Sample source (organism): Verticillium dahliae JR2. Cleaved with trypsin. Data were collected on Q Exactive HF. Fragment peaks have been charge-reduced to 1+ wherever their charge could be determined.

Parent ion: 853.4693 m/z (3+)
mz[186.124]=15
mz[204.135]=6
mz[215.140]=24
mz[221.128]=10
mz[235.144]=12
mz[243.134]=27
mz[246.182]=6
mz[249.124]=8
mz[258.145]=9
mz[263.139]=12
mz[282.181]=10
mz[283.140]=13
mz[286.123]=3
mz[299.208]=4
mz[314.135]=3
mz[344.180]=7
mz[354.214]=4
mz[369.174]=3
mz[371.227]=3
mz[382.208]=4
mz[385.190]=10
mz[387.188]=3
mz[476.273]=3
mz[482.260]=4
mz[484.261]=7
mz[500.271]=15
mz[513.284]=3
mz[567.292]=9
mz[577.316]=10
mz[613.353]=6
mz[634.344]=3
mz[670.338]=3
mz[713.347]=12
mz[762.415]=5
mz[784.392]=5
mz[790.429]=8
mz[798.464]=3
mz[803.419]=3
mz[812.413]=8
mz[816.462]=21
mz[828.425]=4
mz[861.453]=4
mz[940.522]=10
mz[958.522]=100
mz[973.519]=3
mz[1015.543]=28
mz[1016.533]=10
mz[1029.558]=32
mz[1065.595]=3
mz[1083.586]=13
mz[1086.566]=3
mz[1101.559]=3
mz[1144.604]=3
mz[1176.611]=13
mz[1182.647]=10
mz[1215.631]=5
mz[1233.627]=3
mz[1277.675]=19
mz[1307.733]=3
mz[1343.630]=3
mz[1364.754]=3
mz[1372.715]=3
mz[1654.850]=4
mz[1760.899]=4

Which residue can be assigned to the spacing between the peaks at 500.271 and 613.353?
Gap 113.082: leucine or isoleucine (L/I), residue mass 113.084.

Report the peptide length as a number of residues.
The peptide has 24 residues.

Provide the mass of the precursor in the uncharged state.
Neutral mass = 3 × (m/z − 1.00728) = 2557.386 Da.

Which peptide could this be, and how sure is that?
* IETGVLK[+57.0215]PGMVVTFAPANVTTEVK: 85%

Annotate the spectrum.
y2: 246.18
y4: 476.27
y5: 577.32
y7: 790.43
y8: 861.45
y9: 958.52
y10: 1029.56
y11: 1176.61
y12: 1277.68
y17: 1760.90
y18++: 973.52
b2: 243.13
b3: 344.18
b5: 500.27
b6: 613.35
b7: 798.46
b10: 1083.59
b11: 1182.65
y9-H2O: 940.52
b5-H2O: 482.26
b10-H2O: 1065.60
b13-H2O: 1364.75
a2: 215.14
int. TF-CO: 221.13
int. TF: 249.12
int. TGV: 258.15
int. PAN: 283.14
int. PGM: 286.12
int. LK[+57.0215]: 299.21
int. TGVL: 371.23
int. PANV: 382.21
int. PGMV: 385.19
int. ETGV: 387.19
int. PGMVV: 484.26

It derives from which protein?
Elongation factor 1-alpha (BJF96_g9814, A0AA44WCG4), residues 280 to 303 (not unique: other genes encoding it, 2).

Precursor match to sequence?
Referenced to the computed m/z of 853.4681, the error is +1.4 ppm.